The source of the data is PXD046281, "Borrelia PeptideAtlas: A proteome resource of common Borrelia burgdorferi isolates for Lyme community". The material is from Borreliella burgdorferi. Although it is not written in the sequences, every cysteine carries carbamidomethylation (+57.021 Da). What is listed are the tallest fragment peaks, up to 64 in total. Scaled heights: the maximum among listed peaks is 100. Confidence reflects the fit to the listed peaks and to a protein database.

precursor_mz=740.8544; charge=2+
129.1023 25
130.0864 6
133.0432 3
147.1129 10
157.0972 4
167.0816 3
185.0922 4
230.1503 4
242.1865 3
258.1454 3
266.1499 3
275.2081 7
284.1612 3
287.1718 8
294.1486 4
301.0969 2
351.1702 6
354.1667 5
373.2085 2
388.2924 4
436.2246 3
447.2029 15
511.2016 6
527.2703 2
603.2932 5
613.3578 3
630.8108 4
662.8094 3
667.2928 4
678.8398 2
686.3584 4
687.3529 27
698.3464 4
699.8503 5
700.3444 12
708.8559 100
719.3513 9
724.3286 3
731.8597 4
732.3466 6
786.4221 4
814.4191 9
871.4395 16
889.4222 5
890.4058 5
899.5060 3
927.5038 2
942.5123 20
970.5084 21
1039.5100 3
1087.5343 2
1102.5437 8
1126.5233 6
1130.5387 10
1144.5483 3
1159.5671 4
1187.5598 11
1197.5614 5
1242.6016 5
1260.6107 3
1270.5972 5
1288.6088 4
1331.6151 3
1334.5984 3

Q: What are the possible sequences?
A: (+42.01)-LTN(+0.98)RGTQGVCGM(+15.99)K, probability 0.85

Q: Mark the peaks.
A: {"y1": 147.1129, "y2": 294.1486, "y3": 351.1702, "y4": 511.2016, "y6": 667.2928, "b6": 686.3584, "b7": 814.4191, "b8": 871.4395, "b8++": 436.2246, "b9": 970.5084, "b10": 1130.5387, "b11": 1187.5598, "b12": 1334.5984, "y1-H2O": 129.1023, "y1-NH3": 130.0864, "y2-CH4SO": 230.1503, "y3-CH4SO": 287.1718, "y4-CH4SO": 447.2029, "y6-CH4SO": 603.2932, "y9-CH4SO": 889.4222, "b3-H2O": 354.1667, "b12-CH4SO": 1270.5972, "a7": 786.4221, "a9": 942.5123, "a10": 1102.5437, "a11": 1159.5671, "precursor-CH4SO++": 708.8559, "precursor-H2O++": 731.8597, "precursor-NH3++": 732.3466, "imm C(cam)": 133.0432}

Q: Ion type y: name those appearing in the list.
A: y1, y2, y3, y4 and y6.

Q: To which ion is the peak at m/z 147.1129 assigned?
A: m/z 147.1129 corresponds to y1, i.e. the last residue (K), charge 1+.